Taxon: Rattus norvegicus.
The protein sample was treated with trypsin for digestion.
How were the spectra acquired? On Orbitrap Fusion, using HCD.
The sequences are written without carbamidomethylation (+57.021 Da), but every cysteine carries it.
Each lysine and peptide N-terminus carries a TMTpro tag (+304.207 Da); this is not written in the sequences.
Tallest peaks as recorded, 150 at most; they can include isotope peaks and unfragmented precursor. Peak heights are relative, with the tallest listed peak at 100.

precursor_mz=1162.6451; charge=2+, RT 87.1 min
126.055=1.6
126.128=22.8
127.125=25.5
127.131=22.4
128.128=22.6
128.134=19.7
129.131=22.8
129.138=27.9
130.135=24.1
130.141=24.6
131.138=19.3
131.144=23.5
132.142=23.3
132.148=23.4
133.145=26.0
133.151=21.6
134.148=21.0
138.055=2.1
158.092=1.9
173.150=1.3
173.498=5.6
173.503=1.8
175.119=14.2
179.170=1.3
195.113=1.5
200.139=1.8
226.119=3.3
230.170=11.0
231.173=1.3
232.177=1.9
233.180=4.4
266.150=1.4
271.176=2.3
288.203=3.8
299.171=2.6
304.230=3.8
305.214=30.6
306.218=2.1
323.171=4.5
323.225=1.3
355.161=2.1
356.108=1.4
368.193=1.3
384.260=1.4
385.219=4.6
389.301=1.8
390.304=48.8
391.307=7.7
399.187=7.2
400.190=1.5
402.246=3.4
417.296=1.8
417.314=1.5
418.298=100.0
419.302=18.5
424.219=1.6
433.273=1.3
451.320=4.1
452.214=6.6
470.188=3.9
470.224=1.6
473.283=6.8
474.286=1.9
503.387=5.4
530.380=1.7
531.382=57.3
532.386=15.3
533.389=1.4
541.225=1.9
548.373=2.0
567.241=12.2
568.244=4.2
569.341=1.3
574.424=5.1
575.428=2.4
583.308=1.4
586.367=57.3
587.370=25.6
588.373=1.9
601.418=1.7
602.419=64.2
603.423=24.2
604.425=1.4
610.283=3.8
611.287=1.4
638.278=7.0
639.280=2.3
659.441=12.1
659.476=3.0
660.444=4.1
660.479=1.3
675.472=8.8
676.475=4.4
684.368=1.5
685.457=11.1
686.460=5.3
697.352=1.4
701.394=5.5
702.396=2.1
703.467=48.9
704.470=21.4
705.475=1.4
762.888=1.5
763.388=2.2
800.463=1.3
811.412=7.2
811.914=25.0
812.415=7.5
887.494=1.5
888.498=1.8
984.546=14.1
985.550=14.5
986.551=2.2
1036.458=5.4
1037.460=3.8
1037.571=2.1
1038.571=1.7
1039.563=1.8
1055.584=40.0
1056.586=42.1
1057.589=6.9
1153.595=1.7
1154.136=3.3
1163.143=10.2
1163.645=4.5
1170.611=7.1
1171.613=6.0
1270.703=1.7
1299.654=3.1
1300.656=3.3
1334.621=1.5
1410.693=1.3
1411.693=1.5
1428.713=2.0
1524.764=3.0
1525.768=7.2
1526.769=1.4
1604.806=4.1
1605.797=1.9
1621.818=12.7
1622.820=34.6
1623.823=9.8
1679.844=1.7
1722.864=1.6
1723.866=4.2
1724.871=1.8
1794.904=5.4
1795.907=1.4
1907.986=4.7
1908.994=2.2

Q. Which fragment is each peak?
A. y1 = 175.12, y2 = 288.20, y3 = 402.25, y4 = 473.28, y5 = 586.37, y6 = 701.39, y7 = 800.46, y8 = 887.49, y9 = 984.55, y10 = 1055.58, y11 = 1170.61, y12 = 1299.65, y14 = 1524.76, y14^2+ = 762.89, y15 = 1621.82, y15^2+ = 811.41, y16 = 1722.86, b1 = 418.30, b2 = 531.38, b3 = 602.42, b4 = 703.47, y1-NH3 = 158.09, y2-NH3 = 271.18, y3-NH3 = 385.22, y5-NH3 = 569.34, y6-NH3 = 684.37, y10-H2O = 1037.57, y13-NH3 = 1410.69, b4-H2O = 685.46, a1 = 390.30, a2 = 503.39, a3 = 574.42, a4 = 675.47, parent-NH3^2+ = 1154.14, internal PP = 195.11, internal PQ = 226.12, internal IAN = 299.17, internal PPQ = 323.17, internal PQE = 355.16, internal PSVD = 399.19, internal TPPQ = 424.22, internal PPQE = 452.21, internal PQED = 470.19, internal PQEDA = 541.23, internal PPQED = 567.24, internal PSVDIA = 583.31, internal PPQEDA = 638.28, cleaved tag = 305.21, tag reporter = 126.13, tag reporter = 127.13, tag reporter = 127.13, tag reporter = 128.13, tag reporter = 128.13, tag reporter = 129.13, tag reporter = 129.14, tag reporter = 130.14, tag reporter = 130.14, tag reporter = 131.14, tag reporter = 131.14, tag reporter = 132.14, tag reporter = 132.15, tag reporter = 133.15, tag reporter = 133.15, tag reporter = 134.15, cleaved tag 13C = 306.22, a1 13C = 391.31, internal PSVD 13C = 400.19, b1 13C = 419.30, y4 13C = 474.29, b2 13C = 532.39, b2 13C2 = 533.39, internal PPQED 13C = 568.24, a3 13C = 575.43, y5 13C = 587.37, y5 13C2 = 588.37, b3 13C = 603.42, b3 13C2 = 604.43, internal PPQEDA 13C = 639.28, a4 13C = 676.48, b4-H2O 13C = 686.46, y6 13C = 702.40, b4 13C = 704.47, b4 13C2 = 705.48, y14^2+ 13C = 763.39, y9 13C = 985.55, y9 13C2 = 986.55, y10-H2O 13C = 1038.57, y10 13C = 1056.59, y10 13C2 = 1057.59, y11 13C = 1171.61, y12 13C = 1300.66, y13-NH3 13C = 1411.69

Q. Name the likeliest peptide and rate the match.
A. ILATPPQEDAPSVDIANIR
ID confidence: 99%
Could also be: -

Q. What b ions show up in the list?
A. b1, b2, b3 and b4.

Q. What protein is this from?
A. Transketolase (Tkt, P50137), residues 284 to 302.